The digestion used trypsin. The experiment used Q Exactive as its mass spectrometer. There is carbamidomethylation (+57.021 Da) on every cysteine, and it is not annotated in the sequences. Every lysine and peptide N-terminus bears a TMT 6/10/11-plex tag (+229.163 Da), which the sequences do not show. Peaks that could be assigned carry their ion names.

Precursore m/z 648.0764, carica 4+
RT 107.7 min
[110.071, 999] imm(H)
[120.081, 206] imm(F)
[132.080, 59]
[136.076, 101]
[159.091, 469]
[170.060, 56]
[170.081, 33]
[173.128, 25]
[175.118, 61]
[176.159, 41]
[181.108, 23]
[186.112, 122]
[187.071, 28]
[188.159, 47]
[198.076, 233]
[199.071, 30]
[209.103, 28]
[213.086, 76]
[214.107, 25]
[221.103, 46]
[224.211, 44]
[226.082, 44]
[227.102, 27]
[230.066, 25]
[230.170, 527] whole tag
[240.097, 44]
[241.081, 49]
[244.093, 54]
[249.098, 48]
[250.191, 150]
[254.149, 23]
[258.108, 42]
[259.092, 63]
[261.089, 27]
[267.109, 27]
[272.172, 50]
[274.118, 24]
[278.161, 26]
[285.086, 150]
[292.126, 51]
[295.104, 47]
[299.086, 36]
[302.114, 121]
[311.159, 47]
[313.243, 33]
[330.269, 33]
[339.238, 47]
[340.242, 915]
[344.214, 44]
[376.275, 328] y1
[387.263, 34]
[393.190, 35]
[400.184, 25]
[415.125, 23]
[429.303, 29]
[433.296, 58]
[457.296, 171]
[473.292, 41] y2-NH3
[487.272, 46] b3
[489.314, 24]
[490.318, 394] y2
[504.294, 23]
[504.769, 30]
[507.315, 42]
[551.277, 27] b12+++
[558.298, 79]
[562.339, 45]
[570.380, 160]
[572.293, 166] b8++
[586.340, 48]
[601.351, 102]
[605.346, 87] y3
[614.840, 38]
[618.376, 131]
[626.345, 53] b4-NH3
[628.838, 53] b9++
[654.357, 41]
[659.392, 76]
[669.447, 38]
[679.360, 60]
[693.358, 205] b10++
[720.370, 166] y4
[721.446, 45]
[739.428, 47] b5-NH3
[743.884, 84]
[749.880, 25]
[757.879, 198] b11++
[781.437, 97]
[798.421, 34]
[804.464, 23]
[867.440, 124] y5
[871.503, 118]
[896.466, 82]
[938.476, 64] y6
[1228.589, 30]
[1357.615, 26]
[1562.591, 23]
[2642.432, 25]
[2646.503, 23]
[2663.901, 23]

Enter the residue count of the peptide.
Residue count: 18.

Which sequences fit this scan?
AADRLEEEIEEHAFDDNK
Posterior probability: 99%

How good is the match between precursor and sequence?
The m/z should be 648.0763 in theory, so the error is +0.2 ppm.

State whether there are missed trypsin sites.
The chain stayed uncut after R4, which makes 1.

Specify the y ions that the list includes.
y1, y2, y3, y4, y5 and y6.